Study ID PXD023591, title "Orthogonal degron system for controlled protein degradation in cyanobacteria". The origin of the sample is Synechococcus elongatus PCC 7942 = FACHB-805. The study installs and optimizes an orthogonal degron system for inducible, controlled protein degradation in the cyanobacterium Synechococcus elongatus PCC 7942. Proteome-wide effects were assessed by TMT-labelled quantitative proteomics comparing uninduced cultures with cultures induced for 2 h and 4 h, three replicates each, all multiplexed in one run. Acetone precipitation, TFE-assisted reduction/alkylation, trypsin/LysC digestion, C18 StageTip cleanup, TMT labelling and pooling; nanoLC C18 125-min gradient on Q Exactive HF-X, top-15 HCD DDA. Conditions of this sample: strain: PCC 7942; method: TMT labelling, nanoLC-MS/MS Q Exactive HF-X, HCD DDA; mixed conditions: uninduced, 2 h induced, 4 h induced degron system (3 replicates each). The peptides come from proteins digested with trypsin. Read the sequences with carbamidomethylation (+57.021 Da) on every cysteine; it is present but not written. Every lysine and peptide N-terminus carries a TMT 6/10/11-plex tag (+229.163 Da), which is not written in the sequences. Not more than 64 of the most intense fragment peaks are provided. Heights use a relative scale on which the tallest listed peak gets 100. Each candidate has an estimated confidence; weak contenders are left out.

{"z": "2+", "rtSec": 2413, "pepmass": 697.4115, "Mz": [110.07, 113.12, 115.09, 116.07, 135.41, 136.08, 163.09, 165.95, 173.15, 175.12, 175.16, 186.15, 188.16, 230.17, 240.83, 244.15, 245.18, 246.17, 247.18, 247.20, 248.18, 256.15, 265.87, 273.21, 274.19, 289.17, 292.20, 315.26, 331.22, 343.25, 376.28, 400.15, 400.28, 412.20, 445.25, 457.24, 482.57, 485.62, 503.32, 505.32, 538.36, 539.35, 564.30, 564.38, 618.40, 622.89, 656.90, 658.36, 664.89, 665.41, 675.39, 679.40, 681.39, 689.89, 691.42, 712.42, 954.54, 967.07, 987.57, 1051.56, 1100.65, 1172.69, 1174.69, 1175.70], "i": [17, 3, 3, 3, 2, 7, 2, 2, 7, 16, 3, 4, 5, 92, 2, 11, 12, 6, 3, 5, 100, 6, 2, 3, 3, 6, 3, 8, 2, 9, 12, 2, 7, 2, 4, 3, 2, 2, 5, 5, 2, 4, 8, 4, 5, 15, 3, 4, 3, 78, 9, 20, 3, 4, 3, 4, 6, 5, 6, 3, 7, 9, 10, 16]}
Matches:
- LGM[Oxidation]QTLEK (good, 90%)
Elemental formula: C55[13C]8H110N12[15N]2O18S | Precursor mass error: +2.3 ppm | Backbone bonds with an ion: 5 of 7 | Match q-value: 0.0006 | Neutral mass: 1392.808 Da | Order not shown by the fragments: M3-T5
Annotated peaks: 376.28 y1, 505.32 y2, 618.40 y3, 1051.56 y7, 343.25 b1, 400.28 b2, 987.57 y7-CH4SO, 712.42 b5-CH4SO, 954.54 b7-CH4SO, 315.26 a1, 665.41 precursor-CH4SO++, 230.17 intact tag